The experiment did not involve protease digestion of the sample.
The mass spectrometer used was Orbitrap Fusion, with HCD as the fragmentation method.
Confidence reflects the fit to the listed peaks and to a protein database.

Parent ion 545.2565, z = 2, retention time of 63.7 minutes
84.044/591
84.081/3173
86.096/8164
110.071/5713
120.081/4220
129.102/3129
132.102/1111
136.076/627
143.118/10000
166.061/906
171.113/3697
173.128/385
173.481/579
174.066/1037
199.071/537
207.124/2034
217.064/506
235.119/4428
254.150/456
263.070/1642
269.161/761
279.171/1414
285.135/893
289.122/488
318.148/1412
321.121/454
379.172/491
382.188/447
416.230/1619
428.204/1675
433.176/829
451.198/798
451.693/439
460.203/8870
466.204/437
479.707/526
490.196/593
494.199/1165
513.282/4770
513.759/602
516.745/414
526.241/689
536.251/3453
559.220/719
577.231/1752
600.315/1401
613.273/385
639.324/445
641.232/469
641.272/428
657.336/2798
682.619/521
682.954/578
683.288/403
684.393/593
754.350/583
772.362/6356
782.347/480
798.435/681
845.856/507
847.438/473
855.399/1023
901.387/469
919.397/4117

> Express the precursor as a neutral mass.
1088.498 Da, found by subtracting 1.00728 from the m/z and multiplying the difference by 2.

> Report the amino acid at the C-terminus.
L/I (leucine or isoleucine).

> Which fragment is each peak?
86.096 → imm. L/I
110.071 → imm. H
120.081 → imm. F
132.102 → y1
143.118 → a2
171.113 → b2
207.124 → internal PH-CO
235.119 → internal PH
254.150 → b3-CH4SO
263.070 → internal M(+15.99)D
279.171 → y2
285.135 → internal HF
318.148 → b3
379.172 → internal GSPH
382.188 → internal PHF
416.230 → y3
428.204 → y8-CH4SO^2
433.176 → b4
451.198 → y8-H2O^2
460.203 → y8^2
479.707 → b9^2
490.196 → b5
513.282 → y4
516.745 → y9^2
536.251 → precursor-H2O^2
559.220 → b6-H2O
577.231 → b6
600.315 → y5
639.324 → y6-H2O
657.336 → y6
754.350 → y7-H2O
772.362 → y7
855.399 → y8-CH4SO
901.387 → y8-H2O
919.397 → y8

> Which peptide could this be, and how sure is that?
GLM(+15.99)DGSPHFL (99%)

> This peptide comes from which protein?
Intermembrane lipid transfer protein VPS13B (VPS13B, Q7Z7G8), residues 1480 to 1489.

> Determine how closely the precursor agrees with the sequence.
Calc. m/z 545.2553, error +2.2 ppm.

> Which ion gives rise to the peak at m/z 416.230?
It is y3 at m/z 416.230: the last 3 residues (HFL), charge 1+.